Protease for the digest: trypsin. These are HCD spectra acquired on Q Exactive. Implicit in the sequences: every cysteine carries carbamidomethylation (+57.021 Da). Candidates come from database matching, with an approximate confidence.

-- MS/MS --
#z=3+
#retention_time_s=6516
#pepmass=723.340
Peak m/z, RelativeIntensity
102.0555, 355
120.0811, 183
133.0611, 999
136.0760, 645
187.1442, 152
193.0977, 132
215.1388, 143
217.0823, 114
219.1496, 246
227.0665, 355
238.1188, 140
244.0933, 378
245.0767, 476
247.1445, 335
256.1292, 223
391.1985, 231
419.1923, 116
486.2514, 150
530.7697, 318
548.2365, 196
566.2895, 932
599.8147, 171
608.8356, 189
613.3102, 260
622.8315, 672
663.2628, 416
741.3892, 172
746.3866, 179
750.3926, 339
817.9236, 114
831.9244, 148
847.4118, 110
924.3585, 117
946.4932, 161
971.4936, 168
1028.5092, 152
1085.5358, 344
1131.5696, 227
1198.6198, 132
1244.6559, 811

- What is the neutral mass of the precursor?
  2166.998 Da, calculated as (m/z − 1.00728) × 3.

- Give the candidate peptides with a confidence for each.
  1. TLFHNPHVNALPTGYEDEN, probability 99%

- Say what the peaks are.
  m/z 102.0555: immonium E
m/z 120.0811: immonium F
m/z 133.0611: y1
m/z 136.0760: immonium Y
m/z 187.1442: a2
m/z 215.1388: b2
m/z 238.1188: int(PTG-H2O)
m/z 244.0933: y2-H2O
m/z 245.0767: y2-NH3
m/z 256.1292: int(PTG)
m/z 419.1923: int(PTGY)
m/z 530.7697: b9++
m/z 548.2365: int(PTGYE)
m/z 566.2895: b10++
m/z 613.3102: b5
m/z 622.8315: b11++
m/z 663.2628: int(PTGYED)
m/z 741.3892: b14-H2O++
m/z 750.3926: b14++
m/z 831.9244: b15++
m/z 924.3585: y8
m/z 946.4932: b8
m/z 1131.5696: b10
m/z 1244.6559: b11

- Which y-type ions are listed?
  y1 and y8.

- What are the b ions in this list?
  b2, b5, b8, b9, b10, b11, b14 and b15.